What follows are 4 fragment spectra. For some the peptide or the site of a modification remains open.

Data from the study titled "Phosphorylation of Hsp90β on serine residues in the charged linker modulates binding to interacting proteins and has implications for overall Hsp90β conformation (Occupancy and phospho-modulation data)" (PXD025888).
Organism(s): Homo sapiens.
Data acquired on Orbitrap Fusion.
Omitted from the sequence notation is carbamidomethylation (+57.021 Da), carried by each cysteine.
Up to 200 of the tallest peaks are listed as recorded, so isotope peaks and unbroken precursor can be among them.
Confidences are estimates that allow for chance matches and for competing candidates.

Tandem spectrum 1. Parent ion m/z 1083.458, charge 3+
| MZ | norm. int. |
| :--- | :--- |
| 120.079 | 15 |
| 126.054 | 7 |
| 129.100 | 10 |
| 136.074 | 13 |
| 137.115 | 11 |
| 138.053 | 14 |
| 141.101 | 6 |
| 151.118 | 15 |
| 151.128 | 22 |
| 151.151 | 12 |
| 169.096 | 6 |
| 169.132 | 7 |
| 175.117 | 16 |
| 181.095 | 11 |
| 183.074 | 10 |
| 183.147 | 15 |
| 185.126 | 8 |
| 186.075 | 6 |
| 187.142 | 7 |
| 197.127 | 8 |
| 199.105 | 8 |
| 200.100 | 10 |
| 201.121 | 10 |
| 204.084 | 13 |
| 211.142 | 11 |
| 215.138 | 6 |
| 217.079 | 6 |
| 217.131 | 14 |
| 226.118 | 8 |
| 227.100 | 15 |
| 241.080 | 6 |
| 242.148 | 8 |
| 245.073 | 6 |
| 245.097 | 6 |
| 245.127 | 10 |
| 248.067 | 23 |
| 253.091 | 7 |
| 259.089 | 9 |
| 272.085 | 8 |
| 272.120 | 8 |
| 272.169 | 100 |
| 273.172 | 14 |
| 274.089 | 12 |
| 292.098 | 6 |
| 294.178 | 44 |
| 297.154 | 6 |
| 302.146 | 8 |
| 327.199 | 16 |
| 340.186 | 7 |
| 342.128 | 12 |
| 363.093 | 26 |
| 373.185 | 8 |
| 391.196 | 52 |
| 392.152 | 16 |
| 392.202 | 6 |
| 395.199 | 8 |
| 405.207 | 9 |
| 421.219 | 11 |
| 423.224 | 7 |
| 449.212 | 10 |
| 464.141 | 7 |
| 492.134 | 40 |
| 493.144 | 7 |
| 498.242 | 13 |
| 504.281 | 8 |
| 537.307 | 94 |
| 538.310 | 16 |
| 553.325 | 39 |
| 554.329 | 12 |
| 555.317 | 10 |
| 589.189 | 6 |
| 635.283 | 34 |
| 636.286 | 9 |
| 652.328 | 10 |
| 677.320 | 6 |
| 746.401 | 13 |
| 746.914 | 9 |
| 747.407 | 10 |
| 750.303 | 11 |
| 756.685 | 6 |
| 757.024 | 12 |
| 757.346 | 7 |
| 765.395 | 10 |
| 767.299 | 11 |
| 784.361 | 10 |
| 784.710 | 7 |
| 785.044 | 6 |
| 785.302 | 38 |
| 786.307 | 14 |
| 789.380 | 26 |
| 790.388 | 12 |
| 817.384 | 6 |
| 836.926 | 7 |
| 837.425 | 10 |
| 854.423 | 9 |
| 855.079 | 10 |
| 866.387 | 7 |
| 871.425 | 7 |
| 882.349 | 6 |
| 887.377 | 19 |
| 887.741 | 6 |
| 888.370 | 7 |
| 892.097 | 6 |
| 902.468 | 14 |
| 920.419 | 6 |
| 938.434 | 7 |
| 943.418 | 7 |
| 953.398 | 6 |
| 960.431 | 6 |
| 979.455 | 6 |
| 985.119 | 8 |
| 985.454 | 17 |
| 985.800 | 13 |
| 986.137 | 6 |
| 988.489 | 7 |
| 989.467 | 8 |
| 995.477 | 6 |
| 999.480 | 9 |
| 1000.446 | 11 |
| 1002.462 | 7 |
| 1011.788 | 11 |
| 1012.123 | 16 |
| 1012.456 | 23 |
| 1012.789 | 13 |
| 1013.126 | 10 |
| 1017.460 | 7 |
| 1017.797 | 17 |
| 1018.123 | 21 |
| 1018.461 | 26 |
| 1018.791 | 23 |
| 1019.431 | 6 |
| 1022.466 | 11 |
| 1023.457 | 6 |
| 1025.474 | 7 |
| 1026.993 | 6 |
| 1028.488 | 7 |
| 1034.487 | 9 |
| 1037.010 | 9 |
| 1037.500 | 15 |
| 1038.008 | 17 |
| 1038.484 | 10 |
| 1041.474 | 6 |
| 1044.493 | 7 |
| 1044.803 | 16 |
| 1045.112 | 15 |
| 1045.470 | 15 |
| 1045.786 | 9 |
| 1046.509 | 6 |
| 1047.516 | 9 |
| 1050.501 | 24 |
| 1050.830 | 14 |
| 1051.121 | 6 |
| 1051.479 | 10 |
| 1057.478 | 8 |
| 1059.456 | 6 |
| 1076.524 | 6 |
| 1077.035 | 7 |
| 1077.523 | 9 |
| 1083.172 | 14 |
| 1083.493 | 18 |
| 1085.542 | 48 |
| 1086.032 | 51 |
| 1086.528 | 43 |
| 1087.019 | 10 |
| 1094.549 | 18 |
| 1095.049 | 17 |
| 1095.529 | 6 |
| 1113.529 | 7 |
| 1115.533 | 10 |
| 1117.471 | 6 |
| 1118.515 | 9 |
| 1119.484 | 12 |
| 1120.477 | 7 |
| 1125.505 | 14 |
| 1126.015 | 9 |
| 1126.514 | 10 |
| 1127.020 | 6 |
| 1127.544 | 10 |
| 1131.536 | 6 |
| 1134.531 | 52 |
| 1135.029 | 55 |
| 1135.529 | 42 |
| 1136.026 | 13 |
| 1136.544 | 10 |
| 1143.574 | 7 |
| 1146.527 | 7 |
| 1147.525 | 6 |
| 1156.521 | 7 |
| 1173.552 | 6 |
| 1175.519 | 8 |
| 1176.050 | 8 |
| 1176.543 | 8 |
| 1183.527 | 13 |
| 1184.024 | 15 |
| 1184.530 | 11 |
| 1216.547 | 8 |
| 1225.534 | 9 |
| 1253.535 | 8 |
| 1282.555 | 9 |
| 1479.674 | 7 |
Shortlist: not identified

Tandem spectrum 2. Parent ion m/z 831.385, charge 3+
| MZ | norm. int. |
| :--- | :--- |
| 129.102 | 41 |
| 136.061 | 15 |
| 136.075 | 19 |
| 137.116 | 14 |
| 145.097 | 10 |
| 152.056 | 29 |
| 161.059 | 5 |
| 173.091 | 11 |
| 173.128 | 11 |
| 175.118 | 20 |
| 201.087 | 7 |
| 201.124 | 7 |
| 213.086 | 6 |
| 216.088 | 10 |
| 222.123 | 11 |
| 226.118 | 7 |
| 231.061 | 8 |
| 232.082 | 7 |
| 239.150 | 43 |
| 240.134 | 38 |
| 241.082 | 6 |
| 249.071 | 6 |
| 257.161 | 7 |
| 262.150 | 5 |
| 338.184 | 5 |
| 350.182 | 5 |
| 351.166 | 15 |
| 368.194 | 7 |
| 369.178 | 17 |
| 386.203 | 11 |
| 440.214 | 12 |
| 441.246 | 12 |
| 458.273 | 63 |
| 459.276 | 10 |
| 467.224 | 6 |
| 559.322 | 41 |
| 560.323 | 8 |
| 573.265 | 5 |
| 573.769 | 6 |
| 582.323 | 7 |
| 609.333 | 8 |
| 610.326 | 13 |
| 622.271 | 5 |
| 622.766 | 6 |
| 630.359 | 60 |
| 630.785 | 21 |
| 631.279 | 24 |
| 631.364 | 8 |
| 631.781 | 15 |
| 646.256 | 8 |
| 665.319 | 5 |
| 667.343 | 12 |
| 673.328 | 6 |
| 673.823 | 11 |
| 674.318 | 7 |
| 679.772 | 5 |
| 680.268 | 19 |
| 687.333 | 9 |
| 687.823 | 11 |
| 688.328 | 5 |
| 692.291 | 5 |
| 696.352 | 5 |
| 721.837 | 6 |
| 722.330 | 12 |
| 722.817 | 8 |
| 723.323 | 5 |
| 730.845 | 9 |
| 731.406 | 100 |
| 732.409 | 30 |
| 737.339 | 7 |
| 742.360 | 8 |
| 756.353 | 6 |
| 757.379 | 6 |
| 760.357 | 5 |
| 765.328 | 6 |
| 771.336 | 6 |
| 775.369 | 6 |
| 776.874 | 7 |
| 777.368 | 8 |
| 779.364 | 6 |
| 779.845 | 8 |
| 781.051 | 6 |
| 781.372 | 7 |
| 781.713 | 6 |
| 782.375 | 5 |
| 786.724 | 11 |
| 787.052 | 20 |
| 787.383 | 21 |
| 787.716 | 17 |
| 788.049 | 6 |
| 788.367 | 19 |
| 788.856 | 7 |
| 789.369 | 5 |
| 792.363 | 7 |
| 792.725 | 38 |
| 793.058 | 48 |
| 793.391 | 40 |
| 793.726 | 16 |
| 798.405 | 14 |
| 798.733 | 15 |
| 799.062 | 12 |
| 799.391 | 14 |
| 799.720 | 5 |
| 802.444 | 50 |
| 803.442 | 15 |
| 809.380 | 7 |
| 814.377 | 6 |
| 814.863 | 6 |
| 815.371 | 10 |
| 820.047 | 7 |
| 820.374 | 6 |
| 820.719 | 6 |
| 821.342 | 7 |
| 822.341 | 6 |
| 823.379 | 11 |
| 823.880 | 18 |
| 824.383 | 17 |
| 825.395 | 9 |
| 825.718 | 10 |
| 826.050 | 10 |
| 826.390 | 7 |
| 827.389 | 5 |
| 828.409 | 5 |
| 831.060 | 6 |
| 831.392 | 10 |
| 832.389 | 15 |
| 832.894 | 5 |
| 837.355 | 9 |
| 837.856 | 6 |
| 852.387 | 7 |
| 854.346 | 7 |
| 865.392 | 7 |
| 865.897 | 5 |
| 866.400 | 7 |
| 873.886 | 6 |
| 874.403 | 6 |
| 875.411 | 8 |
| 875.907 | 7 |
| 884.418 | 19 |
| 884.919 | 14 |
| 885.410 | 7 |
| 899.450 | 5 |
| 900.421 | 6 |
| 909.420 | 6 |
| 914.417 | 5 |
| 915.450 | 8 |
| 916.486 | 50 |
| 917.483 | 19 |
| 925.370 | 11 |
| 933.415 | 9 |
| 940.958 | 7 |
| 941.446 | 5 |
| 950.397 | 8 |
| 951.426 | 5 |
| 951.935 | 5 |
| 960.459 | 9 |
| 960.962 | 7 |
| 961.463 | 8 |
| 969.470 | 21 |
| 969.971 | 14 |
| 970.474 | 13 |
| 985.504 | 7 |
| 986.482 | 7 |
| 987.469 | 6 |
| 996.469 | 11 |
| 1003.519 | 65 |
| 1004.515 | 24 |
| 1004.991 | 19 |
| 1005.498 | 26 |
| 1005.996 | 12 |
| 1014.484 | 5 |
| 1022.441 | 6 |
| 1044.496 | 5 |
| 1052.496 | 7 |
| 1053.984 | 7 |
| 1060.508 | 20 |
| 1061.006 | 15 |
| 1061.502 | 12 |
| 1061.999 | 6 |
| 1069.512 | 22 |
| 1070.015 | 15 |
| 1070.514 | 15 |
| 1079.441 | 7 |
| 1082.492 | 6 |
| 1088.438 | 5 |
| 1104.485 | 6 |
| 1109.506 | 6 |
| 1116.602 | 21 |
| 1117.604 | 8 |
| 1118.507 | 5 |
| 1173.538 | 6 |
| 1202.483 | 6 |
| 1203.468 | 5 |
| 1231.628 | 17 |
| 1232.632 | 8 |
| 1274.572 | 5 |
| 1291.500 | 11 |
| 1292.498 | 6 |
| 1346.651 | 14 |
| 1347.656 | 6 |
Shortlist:
#1 QKEAGLSQS[+79.9663]HDDLSNATATPSVR - 0.65
#2 QKEAGLS[+79.9663]QSHDDLSNATATPSVR - 0.30
From protein: Phospholipid transfer protein C2CD2L (C2CD2L, O14523); Protein's organism: Homo sapiens
Assigned peaks (best match): y_1 (175.118), y_4 (458.273), y_5 (559.322), y_6 (630.359), y_7 (731.406), y_8 (802.444), y_9 (916.486), y_10 (1003.519), y_11 (1116.602), y_12 (1231.628), y_13 (1346.651), y_14^2 (742.360), y_17^2 (933.415), y_20^2 (1053.984), y_21^2 (1118.507), b_2 (257.161), b_3 (386.203), y_4-17 (441.246), y_9-17 (899.450), y_10-18 (985.504), y_10-17 (986.482), y_13-17^2 (665.319), y_15-98^2 (776.874), y_17-98^2 (884.418), y_18-98^2 (940.958), y_19-98^2 (969.470), y_20-98^2 (1004.991), y_21-98^2 (1069.512), y_21-18^2 (1109.506), y_22-18^2 (1173.538), b_2-18 (239.150), b_2-17 (240.134), b_3-18 (368.194), b_3-17 (369.178), b_4-17 (440.214), b_6-18 (609.333), b_6-17 (610.326), b_12-18^2 (679.772), b_12-17^2 (680.268), b_15-17^2 (837.355), prec-17^3 (825.718), prec^3 (831.392), internal AT-28 (145.097), internal AT (173.091), internal LS-28 (173.128), internal EA (201.087), internal LS (201.124), internal DD (231.061), y_4 M+1 (459.276), y_5 M+1 (560.323), y_6 M+1 (631.364), y_7 M+1 (732.409), y_15-98^2 M+1 (777.368), y_8 M+1 (803.442), prec-17^3 M+1 (826.050), prec-17^3 M+2 (826.390), b_15-17^2 M+1 (837.856), y_17-98^2 M+1 (884.919), y_17-98^2 M+2 (885.410), y_9 M+1 (917.483), y_18-98^2 M+1 (941.446), y_19-98^2 M+1 (969.971), y_19-98^2 M+2 (970.474), y_10 M+1 (1004.515), y_20-98^2 M+1 (1005.498), y_20-98^2 M+2 (1005.996), y_21-98^2 M+1 (1070.015), y_21-98^2 M+2 (1070.514), y_11 M+1 (1117.604), y_12 M+1 (1232.632), y_13 M+1 (1347.656)

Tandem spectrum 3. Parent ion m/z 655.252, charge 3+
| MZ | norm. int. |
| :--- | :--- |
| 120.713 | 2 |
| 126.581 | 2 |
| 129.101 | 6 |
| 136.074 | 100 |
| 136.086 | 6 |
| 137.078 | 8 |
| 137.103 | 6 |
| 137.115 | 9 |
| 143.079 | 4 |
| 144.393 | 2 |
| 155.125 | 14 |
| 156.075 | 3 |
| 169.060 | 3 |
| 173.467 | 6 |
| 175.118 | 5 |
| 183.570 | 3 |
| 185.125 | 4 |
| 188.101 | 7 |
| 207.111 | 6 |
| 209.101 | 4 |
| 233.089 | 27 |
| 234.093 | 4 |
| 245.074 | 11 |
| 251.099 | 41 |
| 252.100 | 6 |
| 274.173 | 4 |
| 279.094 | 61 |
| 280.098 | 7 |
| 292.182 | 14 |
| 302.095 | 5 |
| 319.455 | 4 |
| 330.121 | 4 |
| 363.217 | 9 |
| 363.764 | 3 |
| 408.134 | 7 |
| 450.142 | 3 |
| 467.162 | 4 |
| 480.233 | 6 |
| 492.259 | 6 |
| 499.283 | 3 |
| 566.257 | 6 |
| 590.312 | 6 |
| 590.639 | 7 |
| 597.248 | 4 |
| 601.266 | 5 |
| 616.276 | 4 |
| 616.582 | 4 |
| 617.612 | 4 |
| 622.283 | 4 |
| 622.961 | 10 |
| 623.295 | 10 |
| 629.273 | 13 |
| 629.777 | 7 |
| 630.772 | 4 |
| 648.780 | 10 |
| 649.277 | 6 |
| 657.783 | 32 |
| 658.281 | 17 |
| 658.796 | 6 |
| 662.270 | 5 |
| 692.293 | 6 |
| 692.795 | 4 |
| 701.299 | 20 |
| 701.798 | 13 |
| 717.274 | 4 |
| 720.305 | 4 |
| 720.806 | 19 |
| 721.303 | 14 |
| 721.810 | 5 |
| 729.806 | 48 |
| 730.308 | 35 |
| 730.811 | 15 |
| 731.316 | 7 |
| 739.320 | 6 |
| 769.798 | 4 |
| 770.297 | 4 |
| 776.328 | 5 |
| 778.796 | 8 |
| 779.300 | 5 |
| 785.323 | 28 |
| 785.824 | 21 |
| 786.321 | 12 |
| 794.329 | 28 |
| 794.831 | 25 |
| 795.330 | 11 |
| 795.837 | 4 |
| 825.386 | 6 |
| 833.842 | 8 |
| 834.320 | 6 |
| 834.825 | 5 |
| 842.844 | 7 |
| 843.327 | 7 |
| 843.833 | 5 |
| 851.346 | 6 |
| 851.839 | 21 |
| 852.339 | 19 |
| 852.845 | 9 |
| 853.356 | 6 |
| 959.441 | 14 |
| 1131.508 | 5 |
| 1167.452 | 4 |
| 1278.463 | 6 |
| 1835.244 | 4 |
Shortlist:
#1 YDEGSGGS[+79.9663]GDEGR[+10.0083]DEAHK[+8.0142] - 0.99
Modifications: phosphorylation on S8, a heavy SILAC label on R13 and a heavy SILAC label on K18; Calculated monoisotopic mass: 1962.7348 Da; From protein: ATP-dependent DNA helicase Q5 (RECQL5, O94762); Protein's organism: Homo sapiens
Assigned peaks: y_1 (155.125), y_2 (292.182), y_3 (363.217), y_4 (492.259), y_8 (959.441), y_8^2 (480.233), y_10 (1131.508), y_10^2 (566.257), y_15^2 (778.796), y_16^2 (843.327), b_2 (279.094), b_3 (408.134), y_1-18 (137.115), y_2-18 (274.173), y_12-98^2 (629.273), y_13-98^2 (657.783), y_14-98^2 (701.299), y_15-98^2 (729.806), y_15-18^2 (769.798), y_16-98^2 (794.329), y_16-18^2 (834.320), y_17-98^2 (851.839), a_2 (251.099), internal AH (209.101), internal DE (245.074), internal DEG (302.095), imm Y (136.074), imm Y M+1 (137.078), a_2 M+1 (252.100), b_2 M+1 (280.098), y_12-98^2 M+1 (629.777), y_13-98^2 M+1 (658.281), y_14-98^2 M+1 (701.798), y_15-98^2 M+1 (730.308), y_15-98^2 M+2 (730.811), y_15-98^2 M+3 (731.316), y_15-18^2 M+1 (770.297), y_15^2 M+1 (779.300), y_16-98^2 M+1 (794.831), y_16-98^2 M+2 (795.330), y_16-98^2 M+3 (795.837), y_16-18^2 M+1 (834.825), y_16^2 M+1 (843.833), y_17-98^2 M+1 (852.339), y_17-98^2 M+2 (852.845), y_17-98^2 M+3 (853.356)

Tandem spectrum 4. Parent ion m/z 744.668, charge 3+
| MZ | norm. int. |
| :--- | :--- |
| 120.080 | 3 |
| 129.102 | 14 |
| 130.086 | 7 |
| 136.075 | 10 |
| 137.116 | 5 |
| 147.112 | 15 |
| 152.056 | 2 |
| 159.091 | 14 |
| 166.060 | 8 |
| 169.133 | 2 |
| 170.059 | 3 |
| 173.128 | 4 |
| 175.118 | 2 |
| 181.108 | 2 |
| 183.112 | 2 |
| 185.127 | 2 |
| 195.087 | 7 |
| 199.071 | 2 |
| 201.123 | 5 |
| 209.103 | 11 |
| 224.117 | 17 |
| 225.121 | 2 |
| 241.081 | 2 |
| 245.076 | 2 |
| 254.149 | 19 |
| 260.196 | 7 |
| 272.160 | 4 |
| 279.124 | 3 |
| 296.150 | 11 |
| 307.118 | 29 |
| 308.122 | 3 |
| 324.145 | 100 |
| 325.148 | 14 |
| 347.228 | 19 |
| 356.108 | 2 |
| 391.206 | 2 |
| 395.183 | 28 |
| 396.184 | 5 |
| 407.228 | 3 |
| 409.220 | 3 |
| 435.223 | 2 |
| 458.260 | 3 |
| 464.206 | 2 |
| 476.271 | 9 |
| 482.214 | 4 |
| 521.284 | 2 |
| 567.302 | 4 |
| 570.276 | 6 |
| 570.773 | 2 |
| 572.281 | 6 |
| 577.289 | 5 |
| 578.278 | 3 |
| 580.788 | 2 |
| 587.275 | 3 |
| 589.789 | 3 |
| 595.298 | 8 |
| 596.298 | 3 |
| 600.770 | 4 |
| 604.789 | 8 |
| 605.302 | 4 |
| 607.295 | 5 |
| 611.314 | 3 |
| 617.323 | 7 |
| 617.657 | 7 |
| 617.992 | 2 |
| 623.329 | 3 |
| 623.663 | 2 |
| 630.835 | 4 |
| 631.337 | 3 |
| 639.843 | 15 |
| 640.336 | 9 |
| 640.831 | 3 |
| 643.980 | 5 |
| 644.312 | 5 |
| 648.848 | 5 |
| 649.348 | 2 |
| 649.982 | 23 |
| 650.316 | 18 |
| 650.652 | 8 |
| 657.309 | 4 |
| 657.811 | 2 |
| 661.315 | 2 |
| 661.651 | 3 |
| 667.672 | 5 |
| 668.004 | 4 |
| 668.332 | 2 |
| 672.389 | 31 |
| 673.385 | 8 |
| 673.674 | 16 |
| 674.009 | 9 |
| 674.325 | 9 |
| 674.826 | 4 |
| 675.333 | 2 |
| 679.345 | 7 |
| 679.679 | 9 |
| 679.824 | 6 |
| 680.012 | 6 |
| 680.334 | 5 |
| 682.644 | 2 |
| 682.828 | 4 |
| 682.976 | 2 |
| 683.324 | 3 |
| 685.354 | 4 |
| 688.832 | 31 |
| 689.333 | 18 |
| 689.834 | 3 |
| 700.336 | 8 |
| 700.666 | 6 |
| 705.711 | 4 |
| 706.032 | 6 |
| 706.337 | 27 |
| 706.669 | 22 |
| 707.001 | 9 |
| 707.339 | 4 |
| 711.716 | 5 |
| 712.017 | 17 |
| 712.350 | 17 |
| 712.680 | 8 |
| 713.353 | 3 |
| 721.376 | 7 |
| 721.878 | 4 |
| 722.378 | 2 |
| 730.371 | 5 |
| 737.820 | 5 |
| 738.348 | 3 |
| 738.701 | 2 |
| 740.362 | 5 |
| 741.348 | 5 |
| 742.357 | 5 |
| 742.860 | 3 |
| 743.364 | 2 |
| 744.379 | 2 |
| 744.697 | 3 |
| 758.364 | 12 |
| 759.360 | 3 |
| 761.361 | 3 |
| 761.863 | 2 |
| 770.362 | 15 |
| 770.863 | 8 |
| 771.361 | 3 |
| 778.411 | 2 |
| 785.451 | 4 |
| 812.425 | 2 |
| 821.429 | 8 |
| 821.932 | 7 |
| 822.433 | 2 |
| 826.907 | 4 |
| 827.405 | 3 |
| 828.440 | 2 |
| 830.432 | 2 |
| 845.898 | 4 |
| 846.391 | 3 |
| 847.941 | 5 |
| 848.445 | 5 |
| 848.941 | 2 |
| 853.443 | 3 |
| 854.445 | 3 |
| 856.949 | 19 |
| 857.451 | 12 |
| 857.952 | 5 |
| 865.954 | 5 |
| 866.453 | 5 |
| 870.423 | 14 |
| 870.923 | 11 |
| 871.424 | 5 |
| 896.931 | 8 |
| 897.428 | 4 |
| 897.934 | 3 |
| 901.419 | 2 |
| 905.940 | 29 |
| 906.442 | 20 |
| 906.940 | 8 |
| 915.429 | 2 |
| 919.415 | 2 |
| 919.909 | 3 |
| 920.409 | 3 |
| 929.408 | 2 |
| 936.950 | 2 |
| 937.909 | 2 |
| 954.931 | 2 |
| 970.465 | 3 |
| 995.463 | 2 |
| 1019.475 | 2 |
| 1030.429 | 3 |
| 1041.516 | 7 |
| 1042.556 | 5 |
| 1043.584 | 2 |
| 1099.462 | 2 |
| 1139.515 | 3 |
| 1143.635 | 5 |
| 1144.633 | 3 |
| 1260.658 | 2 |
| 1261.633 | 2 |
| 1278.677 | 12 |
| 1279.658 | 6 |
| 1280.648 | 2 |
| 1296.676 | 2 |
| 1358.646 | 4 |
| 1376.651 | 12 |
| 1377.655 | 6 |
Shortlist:
#1 WHASLYPAS[+79.9663]GRSS[+79.9663]PVESLK - 0.65
#2 WHASLYPASGRS[+79.9663]S[+79.9663]PVESLK - 0.20
#3 WHASLYPAS[+79.9663]GRS[+79.9663]SPVESLK - 0.15
From protein: Eukaryotic translation initiation factor 4E transporter (EIF4ENIF1, Q9NRA8); Protein's organism: Homo sapiens
Assigned peaks (best match): y_1 (147.112), y_2 (260.196), y_3 (347.228), y_4 (476.271), y_6 (672.389), y_10^2 (570.276), y_13^2 (737.820), y_16^2 (919.415), y_17^2 (954.931), y_18^3 (682.644), b_2 (324.145), b_3 (395.183), b_4 (482.214), b_5 (595.298), b_6 (758.364), y_1-18 (129.102), y_1-17 (130.086), y_4-18 (458.260), y_8-98 (828.440), y_10-98^2 (521.284), y_13-98 (1376.651), y_13-98^2 (688.832), y_14-98^2 (770.362), y_15-98^2 (826.907), y_16-98^2 (870.423), y_17-98^2 (905.940), b_4-18 (464.206), b_5-18 (577.289), b_9-98 (995.463), b_17-98^2 (937.909), a_2 (296.150), a_5 (567.302), a_6 (730.371), internal SL-28 (173.128), internal HA-28 (181.108), internal SL-18 (183.112), internal SL (201.123), internal HA (209.103), internal ASL-18 (254.149), internal ASL (272.160), internal HASL (409.220), internal ASLY (435.223), imm Y (136.075), imm W (159.091), b_2 M+1 (325.148), b_3 M+1 (396.184), y_10^2 M+1 (570.773), b_5 M+1 (596.298), y_6 M+1 (673.385), y_18^3 M+1 (682.976), y_13-98^2 M+1 (689.333), y_13-98^2 M+2 (689.834), b_6 M+1 (759.360), y_14-98^2 M+1 (770.863), y_14-98^2 M+2 (771.361), y_15-98^2 M+1 (827.405), y_16-98^2 M+1 (870.923), y_16-98^2 M+2 (871.424), y_17-98^2 M+1 (906.442), y_17-98^2 M+2 (906.940), y_16^2 M+1 (919.909), y_16^2 M+2 (920.409), y_13-98 M+1 (1377.655)